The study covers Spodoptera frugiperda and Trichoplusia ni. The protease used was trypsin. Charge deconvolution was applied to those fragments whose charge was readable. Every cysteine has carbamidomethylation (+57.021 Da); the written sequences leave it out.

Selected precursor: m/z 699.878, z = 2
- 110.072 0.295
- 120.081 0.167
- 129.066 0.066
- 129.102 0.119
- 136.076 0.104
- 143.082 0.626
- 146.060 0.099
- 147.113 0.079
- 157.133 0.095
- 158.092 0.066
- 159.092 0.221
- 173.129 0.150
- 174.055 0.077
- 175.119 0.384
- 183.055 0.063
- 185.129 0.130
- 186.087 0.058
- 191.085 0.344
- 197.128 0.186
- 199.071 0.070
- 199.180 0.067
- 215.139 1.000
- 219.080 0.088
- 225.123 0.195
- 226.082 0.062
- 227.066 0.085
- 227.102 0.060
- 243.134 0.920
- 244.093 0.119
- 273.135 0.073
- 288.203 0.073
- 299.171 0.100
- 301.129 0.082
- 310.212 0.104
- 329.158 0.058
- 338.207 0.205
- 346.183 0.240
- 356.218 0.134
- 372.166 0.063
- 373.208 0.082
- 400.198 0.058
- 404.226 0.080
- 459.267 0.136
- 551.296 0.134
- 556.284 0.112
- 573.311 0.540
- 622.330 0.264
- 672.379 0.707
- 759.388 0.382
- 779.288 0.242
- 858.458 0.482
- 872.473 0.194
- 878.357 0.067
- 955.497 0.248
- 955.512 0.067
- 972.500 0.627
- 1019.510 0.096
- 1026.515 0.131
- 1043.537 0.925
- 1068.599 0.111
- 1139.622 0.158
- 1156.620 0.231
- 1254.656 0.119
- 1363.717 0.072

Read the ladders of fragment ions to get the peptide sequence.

At charge 2+, a precursor m/z of 699.878 gives a neutral mass of 1397.741 Da.

y series (read from the C-terminus; start 19.018, water plus a proton):
y1 175.119: +156.101 = R
y3 346.183: +171.064 = possibly G + N (order not shown)
y4 459.267: +113.084 = L/I
y5 573.311: +114.044 = N
y6 672.379: +99.068 = V
y7 858.458: +186.079 = W
y8 972.500: +114.042 = N
y9 1043.537: +71.037 = A
y10 1156.620: +113.083 = L/I
Final y -> MH+: 242.13 = possibly E + L/I, or K + N (order not shown)

Take a proton (1.007) as the start and read the b series from the N-terminus:
b2 243.134: +242.127 = possibly E + L/I, or K + N (order not shown)
b3 356.218: +113.084 = L/I

Together the steps give [242.127]LANWVNL[171.064]R, with each open stretch written as its mass. L stands for leucine or isoleucine, which have the same mass.

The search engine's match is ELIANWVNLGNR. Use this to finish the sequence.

242.127: EL, 242.127 by calculation
171.064: GN, 171.064 by calculation
Whole peptide: calculated 1397.742 Da, measured 1397.741.

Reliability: 99%
Fragment ions: 157.13 (IA-CO internal), 158.09 (y1-NH3), 159.09 (imm(W)), 175.12 (y1), 185.13 (IA internal), 186.09 (AN internal), 215.14 (a2), 225.12 (b2-H2O), 243.13 (b2), 273.14 (NW-CO internal), 299.17 (IAN internal), 301.13 (NW internal), 329.16 (y3-NH3), 338.21 (b3-H2O), 346.18 (y3), 356.22 (b3), 372.17 (ANW internal), 400.20 (NWV internal), 459.27 (y4), 556.28 (y5-NH3), 573.31 (y5), 672.38 (y6), 858.46 (y7), 972.50 (y8), 1026.52 (y9-NH3), 1043.54 (y9), 1156.62 (y10)